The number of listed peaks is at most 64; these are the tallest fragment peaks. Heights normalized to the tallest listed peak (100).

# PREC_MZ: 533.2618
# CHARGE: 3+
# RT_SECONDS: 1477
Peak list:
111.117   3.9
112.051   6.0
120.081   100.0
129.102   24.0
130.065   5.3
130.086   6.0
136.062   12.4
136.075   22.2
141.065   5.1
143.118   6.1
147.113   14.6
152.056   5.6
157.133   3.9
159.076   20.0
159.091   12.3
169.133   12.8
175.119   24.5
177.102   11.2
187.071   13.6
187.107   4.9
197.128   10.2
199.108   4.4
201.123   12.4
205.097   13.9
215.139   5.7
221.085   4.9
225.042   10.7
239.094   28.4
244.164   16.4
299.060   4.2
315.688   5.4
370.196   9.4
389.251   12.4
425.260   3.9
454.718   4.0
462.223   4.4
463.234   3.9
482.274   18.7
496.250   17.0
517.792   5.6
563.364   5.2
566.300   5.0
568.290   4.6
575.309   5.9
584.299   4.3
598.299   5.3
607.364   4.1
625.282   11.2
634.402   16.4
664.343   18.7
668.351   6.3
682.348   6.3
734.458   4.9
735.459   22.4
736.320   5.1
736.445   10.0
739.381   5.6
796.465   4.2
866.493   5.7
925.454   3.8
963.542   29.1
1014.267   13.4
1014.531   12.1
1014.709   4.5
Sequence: FGEDDAPMTAFIRK
Confidence: 99%
Mods: none; Monoisotopic mass: 1596.7606 Da; Cleavages seen: 9 of 13; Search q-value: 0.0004; Species: Caulobacter vibrioides; Precursor neutral mass: 1596.764 Da; Stretches of unproven order: F1-G2, E3-D4, F11-R13
Explained peaks: 120.081: imm(F); 129.102: y1-18; 130.086: y1-17; 147.113: y1; 177.102: a2; 205.097: b2; 482.274: y8^2; 517.792: y9^2; 563.364: y4; 566.300: y10-18^2; 575.309: y10^2; 634.402: y5; 735.459: y6; 866.493: y7; 963.542: y8

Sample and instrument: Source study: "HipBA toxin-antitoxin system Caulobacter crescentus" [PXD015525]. Derived from Caulobacter vibrioides NA1000. Cells lysed by pressure disruption, TCA/acetone protein precipitation, Lys-C/trypsin digestion, SCX fractionation, Fe-IMAC phosphopeptide enrichment; nano-LC C18 reversed phase, Q Exactive data-dependent MS/MS, positive mode. Conditions of this sample: strain: NA1000; material: cells; genotype: wild type; time: exponential phase; medium: PYE; extract: SCX fraction, IMAC phosphopeptide enrichment. The enzyme used for digestion was trypsin. MS2 spectra: HCD, acquired on Q Exactive.